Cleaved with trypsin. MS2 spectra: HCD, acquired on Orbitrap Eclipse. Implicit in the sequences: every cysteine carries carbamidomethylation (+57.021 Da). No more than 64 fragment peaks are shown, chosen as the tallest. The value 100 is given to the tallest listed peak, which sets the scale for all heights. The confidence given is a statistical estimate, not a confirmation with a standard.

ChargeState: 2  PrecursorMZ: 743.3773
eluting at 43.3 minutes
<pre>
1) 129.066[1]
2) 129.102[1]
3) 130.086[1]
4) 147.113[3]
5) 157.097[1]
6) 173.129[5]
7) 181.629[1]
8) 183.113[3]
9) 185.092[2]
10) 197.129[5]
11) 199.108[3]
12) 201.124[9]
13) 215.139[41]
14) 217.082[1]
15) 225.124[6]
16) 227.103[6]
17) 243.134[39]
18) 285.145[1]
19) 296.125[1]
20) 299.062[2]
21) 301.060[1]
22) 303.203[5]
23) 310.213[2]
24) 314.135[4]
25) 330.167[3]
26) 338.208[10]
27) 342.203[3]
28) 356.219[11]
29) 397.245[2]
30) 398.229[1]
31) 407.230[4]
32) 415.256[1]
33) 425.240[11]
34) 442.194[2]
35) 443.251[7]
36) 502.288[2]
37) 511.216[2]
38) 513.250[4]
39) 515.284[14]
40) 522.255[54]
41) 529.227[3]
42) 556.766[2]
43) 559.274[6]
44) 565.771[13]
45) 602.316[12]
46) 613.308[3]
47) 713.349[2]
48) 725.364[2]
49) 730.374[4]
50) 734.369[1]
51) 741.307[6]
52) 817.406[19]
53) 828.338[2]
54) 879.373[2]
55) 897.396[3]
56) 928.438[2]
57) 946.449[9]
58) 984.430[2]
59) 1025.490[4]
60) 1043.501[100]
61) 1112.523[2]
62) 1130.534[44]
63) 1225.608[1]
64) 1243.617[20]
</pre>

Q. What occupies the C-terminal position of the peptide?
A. Residue: lysine (K).

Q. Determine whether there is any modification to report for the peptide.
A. Negative.

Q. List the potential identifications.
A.
- EILSPESQSPDGVK 99%

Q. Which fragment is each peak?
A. 129.102 = y1-18, 130.086 = y1-17, 147.113 = y1, 157.097 = int(GV), 173.129 = int(LS-28), 183.113 = int(LS-18), 185.092 = int(SP), 199.108 = int(PE-28), 201.124 = int(LS), 215.139 = a2, 217.082 = int(ES), 225.124 = b2-18, 227.103 = int(PE), 243.134 = b2, 296.125 = int(SPE-18), 303.203 = y3, 314.135 = int(SPE), 338.208 = b3-18, 356.219 = b3, 415.256 = a4, 425.240 = b4-18, 442.194 = int(PESQ), 443.251 = b4, 513.250 = y10-18^2+, 515.284 = y5, 522.255 = y10^2+, 529.227 = int(PESQS), 556.766 = y11-18^2+, 565.771 = y11^2+, 602.316 = y6, 613.308 = y12-18^2+, 713.349 = y7-17, 730.374 = y7, 734.369 = precursor-18^2+, 817.406 = y8, 928.438 = y9-18, 946.449 = y9, 1025.490 = y10-18, 1043.501 = y10, 1112.523 = y11-18, 1130.534 = y11, 1225.608 = y12-18, 1243.617 = y12